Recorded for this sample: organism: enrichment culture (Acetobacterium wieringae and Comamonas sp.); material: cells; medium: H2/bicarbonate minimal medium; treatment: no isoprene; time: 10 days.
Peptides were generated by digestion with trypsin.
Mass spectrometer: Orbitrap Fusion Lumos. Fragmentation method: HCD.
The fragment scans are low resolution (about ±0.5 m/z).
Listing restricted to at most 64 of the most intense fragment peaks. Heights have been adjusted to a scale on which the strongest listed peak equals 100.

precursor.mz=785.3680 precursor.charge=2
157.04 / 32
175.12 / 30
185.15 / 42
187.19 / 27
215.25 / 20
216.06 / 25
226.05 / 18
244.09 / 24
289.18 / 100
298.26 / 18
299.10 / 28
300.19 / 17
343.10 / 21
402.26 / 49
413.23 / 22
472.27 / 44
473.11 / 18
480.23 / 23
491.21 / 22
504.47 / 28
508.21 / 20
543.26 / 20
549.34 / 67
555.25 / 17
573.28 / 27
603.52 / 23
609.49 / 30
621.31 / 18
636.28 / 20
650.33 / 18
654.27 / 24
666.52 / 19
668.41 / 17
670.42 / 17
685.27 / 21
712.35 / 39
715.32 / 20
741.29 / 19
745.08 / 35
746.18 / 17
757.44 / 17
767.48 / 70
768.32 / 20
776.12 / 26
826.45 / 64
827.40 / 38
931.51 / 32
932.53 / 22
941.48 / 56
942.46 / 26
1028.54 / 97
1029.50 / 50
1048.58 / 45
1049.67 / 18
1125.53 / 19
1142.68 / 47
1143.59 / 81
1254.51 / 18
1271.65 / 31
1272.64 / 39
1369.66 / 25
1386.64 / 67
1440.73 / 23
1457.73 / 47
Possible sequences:
1. IANENSDNYFIGGR: very high, 99%
Modifications: none
Formula: C67H100N20O24
Calculated monoisotopic mass: 1568.7219 Da
Error: -0.3 ppm
Intensity explained: 41%
Cleavages seen: 11 of 13
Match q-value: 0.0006
Observed mass: 1568.721 Da
Residues the ladder does not order: I1-A2
Fragment assignments: {"289.18": "y3", "1028.54": "y9", "549.34": "y5", "826.45": "y7", "941.48": "y8", "1029.50": "y9 M+1", "402.26": "y4", "1142.68": "y10", "185.15": "b2", "712.35": "y6", "827.40": "y7 M+1", "157.04": "a2 or y1-H2O", "1271.65": "y11", "175.12": "y1", "299.10": "b3", "942.46": "y8 M+1", "636.28": "y11++", "1125.53": "y10-NH3", "1254.51": "y11-NH3"}